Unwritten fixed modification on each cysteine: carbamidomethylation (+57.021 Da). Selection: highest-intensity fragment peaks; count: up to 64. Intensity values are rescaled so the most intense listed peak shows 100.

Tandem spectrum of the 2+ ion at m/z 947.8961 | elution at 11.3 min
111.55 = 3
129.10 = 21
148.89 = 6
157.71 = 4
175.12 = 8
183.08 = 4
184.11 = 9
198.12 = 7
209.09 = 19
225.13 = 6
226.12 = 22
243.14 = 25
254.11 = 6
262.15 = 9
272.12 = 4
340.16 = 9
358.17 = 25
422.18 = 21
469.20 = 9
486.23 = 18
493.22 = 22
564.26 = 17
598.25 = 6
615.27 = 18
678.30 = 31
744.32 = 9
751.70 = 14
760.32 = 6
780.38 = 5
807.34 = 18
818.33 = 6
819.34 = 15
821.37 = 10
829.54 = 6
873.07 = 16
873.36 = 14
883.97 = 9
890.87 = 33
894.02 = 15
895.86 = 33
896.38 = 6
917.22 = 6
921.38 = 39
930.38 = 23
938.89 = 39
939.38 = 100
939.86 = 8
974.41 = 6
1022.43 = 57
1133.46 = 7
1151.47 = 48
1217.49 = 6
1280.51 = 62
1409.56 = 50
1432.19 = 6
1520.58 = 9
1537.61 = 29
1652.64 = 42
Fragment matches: {"175.12": "y1", "262.15": "y2", "422.18": "y3", "493.22": "y4", "564.26": "y5", "678.30": "y6", "807.34": "y7", "921.38": "y8", "1022.43": "y9", "1151.47": "y10", "1280.51": "y11", "1409.56": "y12", "1537.61": "y13", "1652.64": "y14", "890.87": "y15^2", "243.14": "b2", "358.17": "b3", "486.23": "b4", "615.27": "b5", "744.32": "b6", "873.36": "b7", "974.41": "b8", "1217.49": "b10", "1133.46": "y10-H2O", "225.13": "b2-H2O", "226.12": "b2-NH3", "340.16": "b3-H2O", "469.20": "b4-NH3", "598.25": "b5-NH3", "938.89": "precursor-H2O^2", "939.38": "precursor-NH3^2"}
Possible identities:
* NKDQEEETNENAACSR, 0.99
Calculated monoisotopic mass: 1893.7759 Da; Precursor mass error: +0.9 ppm; Cleavages seen: 15 of 15; Protein match: Uncharacterized protein (KIW84_013911, A0A9D5BLN9); Location: 407-422; Stretches of unproven order: none

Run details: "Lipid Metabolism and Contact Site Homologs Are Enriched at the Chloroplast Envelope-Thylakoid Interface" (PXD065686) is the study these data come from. Organism of origin: Lathyrus oleraceus. Sample details: material: chloroplast membrane fraction; extract: sucrose gradient membrane fraction, in-gel tryptic digest. Digestion: trypsin. Spectra from Orbitrap Eclipse.